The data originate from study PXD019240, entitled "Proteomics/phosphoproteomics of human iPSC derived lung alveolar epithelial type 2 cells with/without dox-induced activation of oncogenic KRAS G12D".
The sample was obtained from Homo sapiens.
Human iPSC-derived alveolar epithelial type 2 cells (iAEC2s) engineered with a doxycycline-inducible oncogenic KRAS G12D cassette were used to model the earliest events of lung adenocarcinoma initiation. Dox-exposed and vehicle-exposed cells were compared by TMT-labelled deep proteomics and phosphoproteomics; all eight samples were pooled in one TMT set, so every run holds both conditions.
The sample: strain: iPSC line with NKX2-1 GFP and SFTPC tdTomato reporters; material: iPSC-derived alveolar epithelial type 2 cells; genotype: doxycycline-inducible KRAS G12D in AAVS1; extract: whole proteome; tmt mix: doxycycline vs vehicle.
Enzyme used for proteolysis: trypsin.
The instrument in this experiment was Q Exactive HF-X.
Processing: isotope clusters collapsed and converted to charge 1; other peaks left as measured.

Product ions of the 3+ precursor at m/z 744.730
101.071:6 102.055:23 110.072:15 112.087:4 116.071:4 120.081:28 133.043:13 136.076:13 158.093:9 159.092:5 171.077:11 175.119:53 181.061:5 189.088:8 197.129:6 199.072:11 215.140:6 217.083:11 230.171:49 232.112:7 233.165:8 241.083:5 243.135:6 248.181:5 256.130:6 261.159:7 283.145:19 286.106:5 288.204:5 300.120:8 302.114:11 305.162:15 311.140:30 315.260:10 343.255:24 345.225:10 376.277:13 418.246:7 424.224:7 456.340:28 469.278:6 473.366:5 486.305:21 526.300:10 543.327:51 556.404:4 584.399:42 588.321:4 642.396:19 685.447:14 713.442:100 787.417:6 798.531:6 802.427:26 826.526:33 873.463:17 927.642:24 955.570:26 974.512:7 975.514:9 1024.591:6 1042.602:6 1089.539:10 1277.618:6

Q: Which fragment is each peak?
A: 101.071 (imm. Q), 102.055 (imm. E), 112.087 (imm. R-17), 133.043 (imm. C(cam)), 158.093 (y(1)-17), 171.077 (int ST-18), 175.119 (y(1)), 189.088 (int ST), 197.129 (int TL-18), 199.072 (int ES-18), 215.140 (int TL), 217.083 (int ES), 230.171 (whole tag), 243.135 (int EI), 256.130 (int GPT), 288.204 (y(2)), 315.260 (a(1)), 343.255 (b(1)), 456.340 (b(2)), 469.278 (y(4)-17), 486.305 (y(4)), 526.300 (y(5)-17), 543.327 (y(5)), 556.404 (a(3)), 584.399 (b(3)), 642.396 (y(6)), 685.447 (a(4)), 713.442 (b(4)), 798.531 (a(5)), 802.427 (y(7)), 826.526 (b(5)), 873.463 (y(8)), 955.570 (b(6)), 974.512 (y(9)), 1024.591 (b(7)-18), 1042.602 (b(7)), 1089.539 (y(10)), 1277.618 (y(12))

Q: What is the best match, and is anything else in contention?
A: [+229.1629]-ILQEIESTDTAC[+57.0215]VGPTLR
Reliability: secure, 99%

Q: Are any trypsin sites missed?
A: No site was missed.

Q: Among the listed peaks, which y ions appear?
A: y1, y2, y4, y5, y6, y7, y8, y9, y10 and y12.